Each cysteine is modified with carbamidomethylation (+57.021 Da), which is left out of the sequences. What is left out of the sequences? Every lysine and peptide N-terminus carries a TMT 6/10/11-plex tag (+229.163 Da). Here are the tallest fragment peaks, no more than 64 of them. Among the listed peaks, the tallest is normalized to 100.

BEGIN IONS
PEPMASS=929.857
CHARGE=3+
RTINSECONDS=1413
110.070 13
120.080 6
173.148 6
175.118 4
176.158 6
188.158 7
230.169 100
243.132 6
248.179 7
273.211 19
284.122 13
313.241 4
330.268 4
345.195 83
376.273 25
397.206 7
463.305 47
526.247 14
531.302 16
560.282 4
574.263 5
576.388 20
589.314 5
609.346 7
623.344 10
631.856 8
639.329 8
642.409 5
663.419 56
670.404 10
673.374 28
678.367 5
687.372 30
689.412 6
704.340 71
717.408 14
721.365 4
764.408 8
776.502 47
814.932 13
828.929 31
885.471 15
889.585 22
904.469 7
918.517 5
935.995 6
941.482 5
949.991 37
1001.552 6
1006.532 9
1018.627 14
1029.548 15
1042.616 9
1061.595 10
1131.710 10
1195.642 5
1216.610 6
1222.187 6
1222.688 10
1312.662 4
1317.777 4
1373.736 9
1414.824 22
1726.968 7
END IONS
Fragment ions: y1 (376.273); y2 (463.305); y3 (576.388); y4 (663.419); y5 (776.502); y6 (889.585); y7 (1018.627); y8 (1131.710); y10 (1317.777); y11 (1414.824); y14 (1726.968); y15^2 (1042.616); y18^2 (1222.187); b1 (345.195); b3 (589.314); b4 (704.340); b5 (1061.595); b5^2 (531.302); b7^2 (623.344); b8 (1373.736); b8^2 (687.372); b10^2 (764.408); b11^2 (828.929); b12^2 (885.471); b13^2 (949.991); b14^2 (1006.532); b8-H2O^2 (678.367); b13-NH3^2 (941.482); int. EL (243.132); int. PGE (284.122); int. PGEL (397.206); int. PGELE (526.247); int. PGELEI (639.329); int. KPSQ (670.404); int. PFDK (717.408); imm F (120.080); whole tag (230.169); y18^2 isotope (1222.688)
Sequence: DPFDKPSQPGELEILSISK
Confidence in the match: secure, 99%
Other contenders: none
Monoisotopic mass: 2786.5674 Da | Explained intensity: 80% | Backbone bonds with an ion: 16 of 18 | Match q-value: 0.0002 | Measured neutral mass: 2786.549 Da | Stretches of unproven order: P2-F3, P6-S7

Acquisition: Proteolysis was carried out with trypsin. Peptide fragmentation: HCD.